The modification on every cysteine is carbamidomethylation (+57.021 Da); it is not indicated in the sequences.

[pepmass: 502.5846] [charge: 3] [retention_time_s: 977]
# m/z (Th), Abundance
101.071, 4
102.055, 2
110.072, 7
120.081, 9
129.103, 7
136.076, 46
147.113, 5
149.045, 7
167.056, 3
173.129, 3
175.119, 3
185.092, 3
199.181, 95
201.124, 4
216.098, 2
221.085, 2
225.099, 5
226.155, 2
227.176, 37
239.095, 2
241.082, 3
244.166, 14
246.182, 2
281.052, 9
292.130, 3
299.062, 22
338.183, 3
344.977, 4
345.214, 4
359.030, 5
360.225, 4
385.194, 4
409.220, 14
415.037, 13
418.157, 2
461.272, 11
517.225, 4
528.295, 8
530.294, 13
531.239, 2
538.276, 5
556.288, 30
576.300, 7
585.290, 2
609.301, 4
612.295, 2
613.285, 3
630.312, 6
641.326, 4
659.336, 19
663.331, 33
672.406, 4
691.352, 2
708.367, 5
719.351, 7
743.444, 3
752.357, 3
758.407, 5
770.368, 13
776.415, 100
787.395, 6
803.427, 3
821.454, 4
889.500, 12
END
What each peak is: 147.113 -> y1 +K; 244.166 -> y2 +P; 345.214 -> y3 +T; 530.294 -> y5 +GQ; 659.336 -> y6 +E; 787.395 -> y7 +Q; 641.326 -> y11^2; 225.099 -> b2 +HS; 338.183 -> b3 +L; 409.220 -> b4 +A; 556.288 -> b5 +F; 719.351 -> b6 +Y; 129.103 -> y1-H2O; 226.155 -> y2-H2O; 770.368 -> y7-NH3; 385.194 -> y7-H2O^2; 538.276 -> b5-H2O; 528.295 -> a5; 101.071 -> imm(Q); 102.055 -> imm(E); 110.072 -> imm(H); 120.081 -> imm(F); 136.076 -> imm(Y)
Peptide matches:
  HSLAFYQEGQTPK (confidence 99%)
Modifications: none; Calculated mass: 1504.7310 Da; Intensity explained: 34%; Backbone bonds with an ion: 10 of 12; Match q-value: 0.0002; Organism: Vibrio cholerae
Likely co-fragmented peptide: IILSDTNVK, charge 2, m/z 501.80; its peaks: 227.176 -> b2; 246.182 -> y2; 360.225 -> y3; 461.272 -> y4; 576.300 -> y5; 663.331 -> y6; 776.415 -> y7; 889.500 -> y8

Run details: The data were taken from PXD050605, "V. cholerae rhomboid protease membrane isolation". The specimen is from Vibrio cholerae O1 biovar El Tor str. N16961. Membrane fractions of Vibrio cholerae wild type, a glpG deletion mutant and an rssP insertion mutant were compared by label-free proteomics. The aim was to find proteins that need the rhomboid proteases GlpG or RssP for membrane localization. Sample details: strain: N16961; material: membrane fraction; fraction: gel band 10. For digestion, trypsin was used. Acquisition was done on Orbitrap Fusion Lumos.